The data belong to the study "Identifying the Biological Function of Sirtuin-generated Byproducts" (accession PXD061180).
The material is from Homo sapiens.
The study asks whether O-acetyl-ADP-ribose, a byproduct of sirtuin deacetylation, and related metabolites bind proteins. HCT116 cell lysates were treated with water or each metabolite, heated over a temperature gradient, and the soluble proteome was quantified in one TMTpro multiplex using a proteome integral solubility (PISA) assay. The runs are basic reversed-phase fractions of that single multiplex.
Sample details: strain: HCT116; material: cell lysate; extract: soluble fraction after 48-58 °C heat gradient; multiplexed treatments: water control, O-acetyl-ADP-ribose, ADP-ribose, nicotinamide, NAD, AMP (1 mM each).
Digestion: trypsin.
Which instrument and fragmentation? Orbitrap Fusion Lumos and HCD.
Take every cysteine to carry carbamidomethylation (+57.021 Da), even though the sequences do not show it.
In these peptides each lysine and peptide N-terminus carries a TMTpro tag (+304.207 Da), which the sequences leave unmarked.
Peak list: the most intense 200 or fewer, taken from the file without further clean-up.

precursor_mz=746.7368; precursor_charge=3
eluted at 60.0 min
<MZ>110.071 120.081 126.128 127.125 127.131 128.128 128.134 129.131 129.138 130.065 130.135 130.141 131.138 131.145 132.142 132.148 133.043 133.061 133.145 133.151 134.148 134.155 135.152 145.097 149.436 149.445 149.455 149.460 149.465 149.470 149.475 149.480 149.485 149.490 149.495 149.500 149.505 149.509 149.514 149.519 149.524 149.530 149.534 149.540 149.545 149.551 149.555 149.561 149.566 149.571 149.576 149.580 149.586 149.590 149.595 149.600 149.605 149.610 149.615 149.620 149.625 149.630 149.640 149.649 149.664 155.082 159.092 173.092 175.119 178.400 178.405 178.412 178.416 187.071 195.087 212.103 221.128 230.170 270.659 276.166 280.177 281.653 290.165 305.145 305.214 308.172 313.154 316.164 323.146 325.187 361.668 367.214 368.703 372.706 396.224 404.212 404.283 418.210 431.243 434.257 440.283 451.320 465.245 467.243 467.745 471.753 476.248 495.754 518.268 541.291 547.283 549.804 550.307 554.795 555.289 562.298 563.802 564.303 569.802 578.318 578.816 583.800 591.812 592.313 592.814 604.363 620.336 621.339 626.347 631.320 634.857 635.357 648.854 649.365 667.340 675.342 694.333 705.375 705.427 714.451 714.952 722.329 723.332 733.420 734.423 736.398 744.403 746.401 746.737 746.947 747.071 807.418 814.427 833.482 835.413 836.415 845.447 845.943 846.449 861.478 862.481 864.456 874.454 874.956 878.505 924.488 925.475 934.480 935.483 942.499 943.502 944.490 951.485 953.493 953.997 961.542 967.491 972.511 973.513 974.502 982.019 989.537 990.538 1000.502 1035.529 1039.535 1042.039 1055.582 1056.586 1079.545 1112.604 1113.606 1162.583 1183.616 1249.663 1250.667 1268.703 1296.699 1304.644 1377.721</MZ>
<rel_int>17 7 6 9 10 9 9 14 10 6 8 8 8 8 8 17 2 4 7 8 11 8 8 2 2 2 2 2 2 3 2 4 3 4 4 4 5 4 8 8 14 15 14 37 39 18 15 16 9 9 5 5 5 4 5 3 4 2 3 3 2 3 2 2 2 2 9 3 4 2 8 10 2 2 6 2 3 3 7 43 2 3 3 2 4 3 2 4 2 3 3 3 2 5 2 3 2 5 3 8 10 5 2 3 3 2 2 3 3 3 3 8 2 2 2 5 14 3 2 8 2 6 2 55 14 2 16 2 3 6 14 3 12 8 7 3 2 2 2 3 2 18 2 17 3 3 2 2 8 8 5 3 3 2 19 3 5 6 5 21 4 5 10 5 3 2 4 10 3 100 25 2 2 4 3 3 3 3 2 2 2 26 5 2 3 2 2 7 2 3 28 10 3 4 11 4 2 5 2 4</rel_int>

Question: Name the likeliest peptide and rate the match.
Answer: EWLQQHGIPGLQGVDTR - confident, 99%

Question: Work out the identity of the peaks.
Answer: 175.119 y1, 276.166 y2, 547.283 y5, 675.342 y6, 845.447 y8, 942.499 y9, 471.753 y9^2+, 1055.582 y10, 1112.604 y11, 1249.663 y12, 1377.721 y13, 434.257 b1, 620.336 b2, 733.420 b3, 861.478 b4, 989.537 b5, 563.802 b6^2+, 1183.616 b7, 592.313 b7^2+, 1296.699 b8, 648.854 b8^2+, 982.019 b15^2+, 924.488 y9-H2O, 925.475 y9-NH3, 972.511 b5-NH3, 554.795 b6-H2O^2+, 555.289 b6-NH3^2+, 583.800 b7-NH3^2+, 705.427 a3, 833.482 a4, 961.542 a5, 1268.703 a8, 746.737 precursor^3+, 155.082 internal-PG, 195.087 internal-HG, 308.172 internal-HGI, 323.146 internal-QHG, 325.187 internal-GIPG, 396.224 internal-PGLQ, 110.071 imm. H, 159.092 imm. W, 305.214 whole tag, 126.128 reporter, 127.125 reporter, 127.131 reporter, 128.128 reporter, 128.134 reporter, 129.131 reporter, 129.138 reporter, 130.135 reporter, 130.141 reporter, 131.138 reporter, 131.145 reporter, 132.142 reporter, 132.148 reporter, 133.145 reporter, 133.151 reporter, 134.148 reporter, 134.155 reporter, 135.152 reporter, 564.303 b6^2+ isotope, 592.814 b7^2+ isotope, 621.339 b2 isotope, 734.423 b3 isotope, 747.071 precursor^3+ isotope, 846.449 y8 isotope, 862.481 b4 isotope, 943.502 y9 isotope, 973.513 b5-NH3 isotope, 990.538 b5 isotope, 1056.586 y10 isotope, 1113.606 y11 isotope, 1250.667 y12 isotope